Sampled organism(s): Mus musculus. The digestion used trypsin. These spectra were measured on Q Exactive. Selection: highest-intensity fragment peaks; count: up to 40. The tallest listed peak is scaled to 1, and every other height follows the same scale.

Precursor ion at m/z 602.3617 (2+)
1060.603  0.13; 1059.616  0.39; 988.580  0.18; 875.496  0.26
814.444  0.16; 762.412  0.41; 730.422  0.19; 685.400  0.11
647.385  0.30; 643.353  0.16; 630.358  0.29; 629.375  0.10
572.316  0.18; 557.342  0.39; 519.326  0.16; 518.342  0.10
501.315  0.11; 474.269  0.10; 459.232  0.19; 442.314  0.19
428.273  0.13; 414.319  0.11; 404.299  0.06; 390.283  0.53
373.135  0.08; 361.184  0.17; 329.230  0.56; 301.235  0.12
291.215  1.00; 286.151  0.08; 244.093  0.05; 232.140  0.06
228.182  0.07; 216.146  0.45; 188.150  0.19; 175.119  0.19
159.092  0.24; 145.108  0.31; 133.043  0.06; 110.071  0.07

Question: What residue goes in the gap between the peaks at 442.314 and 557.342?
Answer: A residue mass of 115.027, that of aspartate (D), matches the observed gap of 115.028.

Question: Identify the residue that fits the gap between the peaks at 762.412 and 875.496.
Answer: The gap is 113.084, which matches leucine or isoleucine (L/I), residue mass 113.084.

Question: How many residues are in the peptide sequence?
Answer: The peptide has 8 residues.

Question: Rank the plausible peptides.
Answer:
- (itraq4)-ALIDQEVK(itraq4), near certain, 99%

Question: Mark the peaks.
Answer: {"145.108": "cleaved tag", "188.150": "a1", "216.146": "b1", "244.093": "int. DQ", "291.215": "y1", "301.235": "a2", "329.230": "b2", "373.135": "int. DQE", "390.283": "y2", "414.319": "a3", "442.314": "b3", "501.315": "y3-H2O", "519.326": "y3", "557.342": "b4", "629.375": "y4-H2O", "630.358": "y4-NH3", "647.385": "y4", "685.400": "b5", "762.412": "y5", "814.444": "b6", "875.496": "y6", "988.580": "y7"}

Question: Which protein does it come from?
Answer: Acyl-protein thioesterase 1 (Lypla1, P97823), residues 98 to 105.

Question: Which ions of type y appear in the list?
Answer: y1, y2, y3, y4, y5, y6 and y7.

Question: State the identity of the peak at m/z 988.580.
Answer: m/z 988.580 is due to y7, that is, the last 7 residues (LIDQEVK), charge 1+.